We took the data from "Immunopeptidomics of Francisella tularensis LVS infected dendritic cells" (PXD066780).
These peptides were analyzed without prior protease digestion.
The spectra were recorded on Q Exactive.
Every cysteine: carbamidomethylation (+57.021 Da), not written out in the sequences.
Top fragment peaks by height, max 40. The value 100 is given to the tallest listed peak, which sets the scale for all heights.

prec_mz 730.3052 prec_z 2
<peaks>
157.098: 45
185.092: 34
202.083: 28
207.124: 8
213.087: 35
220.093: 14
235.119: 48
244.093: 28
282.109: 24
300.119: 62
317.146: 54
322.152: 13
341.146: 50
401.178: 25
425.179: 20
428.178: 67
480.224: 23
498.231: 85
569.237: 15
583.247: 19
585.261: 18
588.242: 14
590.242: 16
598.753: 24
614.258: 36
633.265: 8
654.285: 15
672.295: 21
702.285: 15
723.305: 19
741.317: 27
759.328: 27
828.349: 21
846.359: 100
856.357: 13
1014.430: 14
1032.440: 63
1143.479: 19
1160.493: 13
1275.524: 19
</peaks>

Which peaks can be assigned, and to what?
  401.178 y4+
  498.231 y5+
  585.261 y6+
  672.295 y7+
  759.328 y8+
  846.359 y9+
  1032.440 y10+
  1160.493 y11+
  1275.524 y12+
  185.092 b2+
  300.119 b3+
  428.178 b4+
  614.258 b5+
  598.753 b11++
  480.224 y5-H2O+
  654.285 y7-H2O+
  741.317 y8-H2O+
  828.349 y9-H2O+
  1014.430 y10-H2O+
  1143.479 y11-NH3+
  282.109 b3-H2O+
  590.242 b11-NH3++
  633.265 b12-H2O++
  157.098 a2+
  207.124 int. PH-CO
  213.087 int. PD
  235.119 int. PH
  244.093 int. DQ
  322.152 int. SPH
  341.146 int. PDQ

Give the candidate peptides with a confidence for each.
SPDQWSSSSPHSAS (0.99)

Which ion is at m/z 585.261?
The annotation at m/z 585.261 is y6+, which stands for the last 6 residues (SPHSAS), charge 1+.